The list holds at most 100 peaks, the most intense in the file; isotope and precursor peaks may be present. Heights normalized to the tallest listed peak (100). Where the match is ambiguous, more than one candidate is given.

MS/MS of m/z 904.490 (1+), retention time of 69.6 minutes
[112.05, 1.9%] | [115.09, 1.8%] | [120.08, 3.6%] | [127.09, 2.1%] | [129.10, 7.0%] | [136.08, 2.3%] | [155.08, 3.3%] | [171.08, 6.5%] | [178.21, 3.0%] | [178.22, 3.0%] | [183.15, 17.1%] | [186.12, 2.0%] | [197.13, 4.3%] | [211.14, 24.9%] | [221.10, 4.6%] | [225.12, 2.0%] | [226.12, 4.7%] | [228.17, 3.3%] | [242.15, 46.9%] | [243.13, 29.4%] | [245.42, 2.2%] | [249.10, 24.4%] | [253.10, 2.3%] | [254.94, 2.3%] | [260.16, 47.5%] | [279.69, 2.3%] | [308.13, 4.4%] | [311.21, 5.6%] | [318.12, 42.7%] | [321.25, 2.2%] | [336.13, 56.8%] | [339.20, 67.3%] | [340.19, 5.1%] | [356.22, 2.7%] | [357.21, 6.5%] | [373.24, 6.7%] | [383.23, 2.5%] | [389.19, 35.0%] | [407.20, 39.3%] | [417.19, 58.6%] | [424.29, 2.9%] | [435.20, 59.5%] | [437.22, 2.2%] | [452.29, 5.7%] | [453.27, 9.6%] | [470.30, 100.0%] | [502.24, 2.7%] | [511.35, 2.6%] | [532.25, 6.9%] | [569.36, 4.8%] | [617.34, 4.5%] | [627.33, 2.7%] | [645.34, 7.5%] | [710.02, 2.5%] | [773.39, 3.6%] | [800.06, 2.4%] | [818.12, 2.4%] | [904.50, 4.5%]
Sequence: [Gln->pyro-Glu]-QHSVPLQL [very high, 99%]
Formula: C41H65N11O12
Intensity explained: 74%
Cleavages seen: 6 of 7
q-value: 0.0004
Taxon: Homo sapiens
Precursor neutral mass: 903.483 Da
Residues whose order the peaks leave open: Q1-H2
Fragment ions: 183.15 = int(PL-CO), 197.13 = int(VP), 211.14 = int(PL), 221.10 = a2, 242.15 = y2-H2O, 249.10 = b2, 260.16 = y2, 308.13 = a3, 336.13 = b3, 339.20 = int(PLQ), 373.24 = y3, 407.20 = a4, 417.19 = b4-H2O, 435.20 = b4, 452.29 = y4-H2O, 453.27 = y4-NH3, 470.30 = y4, 532.25 = b5, 569.36 = y5, 617.34 = a6, 627.33 = b6-H2O, 645.34 = b6, 773.39 = b7

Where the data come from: The sample analysed here came from Homo sapiens. Sample details: extract: HLA-I bound peptides (immunoprecipitation). The experiment did not involve protease digestion of the sample. Spectra from Orbitrap Fusion Lumos, fragmentation method HCD.